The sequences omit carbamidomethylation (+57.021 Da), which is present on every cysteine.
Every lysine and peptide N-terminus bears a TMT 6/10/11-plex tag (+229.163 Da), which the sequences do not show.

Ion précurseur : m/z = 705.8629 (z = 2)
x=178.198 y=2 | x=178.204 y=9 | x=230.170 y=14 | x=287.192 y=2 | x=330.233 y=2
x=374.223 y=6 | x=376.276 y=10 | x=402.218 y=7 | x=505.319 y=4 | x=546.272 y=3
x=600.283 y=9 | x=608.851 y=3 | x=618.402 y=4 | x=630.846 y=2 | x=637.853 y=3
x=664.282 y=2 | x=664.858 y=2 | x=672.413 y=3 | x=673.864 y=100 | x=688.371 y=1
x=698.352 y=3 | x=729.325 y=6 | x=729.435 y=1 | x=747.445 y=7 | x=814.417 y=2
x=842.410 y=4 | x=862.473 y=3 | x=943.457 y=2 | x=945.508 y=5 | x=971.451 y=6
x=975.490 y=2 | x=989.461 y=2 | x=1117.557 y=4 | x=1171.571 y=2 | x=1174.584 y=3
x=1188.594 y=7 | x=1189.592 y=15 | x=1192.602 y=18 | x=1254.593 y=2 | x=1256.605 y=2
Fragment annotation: 230.170 [tag ion], 287.192 [b1], 374.223 [y4^2], 376.276 [y1], 402.218 [b2], 505.319 [y2], 600.283 [b4-CH4SO], 618.402 [y3], 664.282 [b4], 673.864 [prec-CH4SO^2], 729.325 [b5-CH4SO], 729.435 [y4-H2O], 747.445 [y4], 842.410 [b6-CH4SO], 862.473 [y5], 945.508 [y6-CH4SO], 971.451 [b7-CH4SO]
Likeliest peptide: GDM[Oxidation]DELEK (99%)
PTMs: oxidation on M3
Formula: C53[13C]8H101N11[15N]2O22S
Precursor error: -0.1 ppm
Bond coverage: 7 of 7
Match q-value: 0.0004
Source protein: Structural maintenance of chromosomes protein 1A (Smc1a, Q9CU62)
Order not shown by the fragments: none

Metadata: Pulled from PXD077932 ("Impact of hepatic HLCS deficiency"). The sample under study is from Mus musculus. Proteins were cut into peptides with trypsin. The spectra come from Orbitrap Fusion Lumos, and fragmentation was by HCD.